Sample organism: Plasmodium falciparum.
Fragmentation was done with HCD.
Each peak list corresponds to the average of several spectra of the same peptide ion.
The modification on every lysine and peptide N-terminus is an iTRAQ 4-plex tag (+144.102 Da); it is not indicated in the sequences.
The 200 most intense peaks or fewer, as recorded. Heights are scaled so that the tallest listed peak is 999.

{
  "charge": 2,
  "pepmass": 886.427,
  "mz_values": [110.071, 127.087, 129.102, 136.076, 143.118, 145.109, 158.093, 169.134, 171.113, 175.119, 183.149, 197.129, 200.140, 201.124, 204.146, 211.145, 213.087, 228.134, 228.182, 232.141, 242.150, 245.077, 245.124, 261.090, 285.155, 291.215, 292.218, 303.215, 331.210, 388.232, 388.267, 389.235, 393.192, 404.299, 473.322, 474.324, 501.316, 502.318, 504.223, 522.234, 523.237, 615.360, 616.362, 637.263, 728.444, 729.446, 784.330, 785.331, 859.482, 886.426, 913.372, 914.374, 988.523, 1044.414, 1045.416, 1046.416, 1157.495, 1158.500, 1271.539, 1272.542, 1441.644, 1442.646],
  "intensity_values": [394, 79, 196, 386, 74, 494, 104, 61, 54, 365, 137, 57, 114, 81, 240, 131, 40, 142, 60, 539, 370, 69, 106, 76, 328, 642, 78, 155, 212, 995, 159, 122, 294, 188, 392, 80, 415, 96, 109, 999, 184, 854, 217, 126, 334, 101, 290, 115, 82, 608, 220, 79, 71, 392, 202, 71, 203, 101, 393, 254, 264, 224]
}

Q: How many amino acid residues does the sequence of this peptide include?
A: 14 residues long.

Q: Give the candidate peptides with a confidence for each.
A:
- SVGINIMEFDEMSR 99%

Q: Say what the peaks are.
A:
- 143.118: int. GI-CO
- 145.109: cleaved tag
- 158.093: y1-NH3
- 171.113: int. GI
- 175.119: y1
- 200.140: int. IN-CO
- 204.146: a1
- 228.134: int. IN
- 232.141: b1
- 245.077: int. DE
- 245.124: y2-NH3
- 261.090: int. ME
- 285.155: int. GIN
- 303.215: a2
- 331.210: b2
- 388.232: b3
- 389.235: b3 13C
- 393.192: y3
- 473.322: a4
- 474.324: a4 13C
- 501.316: b4
- 502.318: b4 13C
- 504.223: y4-H2O
- 522.234: y4
- 523.237: y4 13C
- 615.360: b5
- 616.362: b5 13C
- 637.263: y5
- 728.444: b6
- 729.446: b6 13C
- 784.330: y6
- 785.331: y6 13C
- 859.482: b7
- 886.426: precursor^2
- 913.372: y7
- 914.374: y7 13C
- 988.523: b8
- 1044.414: y8
- 1045.416: y8 13C
- 1046.416: y8 13C2
- 1157.495: y9
- 1158.500: y9 13C
- 1271.539: y10
- 1272.542: y10 13C
- 1441.644: y12
- 1442.646: y12 13C